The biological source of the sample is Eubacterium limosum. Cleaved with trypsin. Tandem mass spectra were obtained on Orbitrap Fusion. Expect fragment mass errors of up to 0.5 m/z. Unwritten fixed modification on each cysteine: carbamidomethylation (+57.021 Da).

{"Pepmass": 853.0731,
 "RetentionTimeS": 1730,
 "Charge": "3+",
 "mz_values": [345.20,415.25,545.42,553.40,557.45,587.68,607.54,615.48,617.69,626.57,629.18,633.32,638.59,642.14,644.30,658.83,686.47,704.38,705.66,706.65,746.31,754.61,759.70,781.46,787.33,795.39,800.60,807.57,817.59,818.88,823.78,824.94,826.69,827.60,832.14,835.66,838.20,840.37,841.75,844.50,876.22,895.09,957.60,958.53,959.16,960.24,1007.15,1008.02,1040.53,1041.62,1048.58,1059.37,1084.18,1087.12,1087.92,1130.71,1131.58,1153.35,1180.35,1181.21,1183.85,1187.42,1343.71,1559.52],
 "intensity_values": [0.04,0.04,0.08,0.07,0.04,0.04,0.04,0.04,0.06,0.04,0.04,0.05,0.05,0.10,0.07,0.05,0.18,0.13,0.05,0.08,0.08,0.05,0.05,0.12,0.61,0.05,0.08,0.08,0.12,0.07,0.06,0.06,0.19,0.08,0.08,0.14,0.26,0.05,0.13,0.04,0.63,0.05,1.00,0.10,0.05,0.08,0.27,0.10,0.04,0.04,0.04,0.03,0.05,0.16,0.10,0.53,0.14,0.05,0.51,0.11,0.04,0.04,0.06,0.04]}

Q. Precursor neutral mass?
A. 2556.197 Da, from (m/z − 1.00728) × 3.

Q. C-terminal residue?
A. R = arginine.

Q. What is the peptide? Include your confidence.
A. VVVSCVYPLERPCEVYTDSER
How sure: 99%
Close rivals: none in contention

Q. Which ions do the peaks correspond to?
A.
- 545.42: b(5)
- 644.30: b(6)
- 706.65: y(11)^2+
- 787.33: y(19)^3+
- 807.57: b(7)
- 876.22: y(14)^2+
- 957.60: y(15)^2+
- 1007.15: y(16)^2+
- 1084.18: b(18)^2+
- 1087.12: y(17)^2+
- 1130.71: y(18)^2+
- 1180.35: y(19)^2+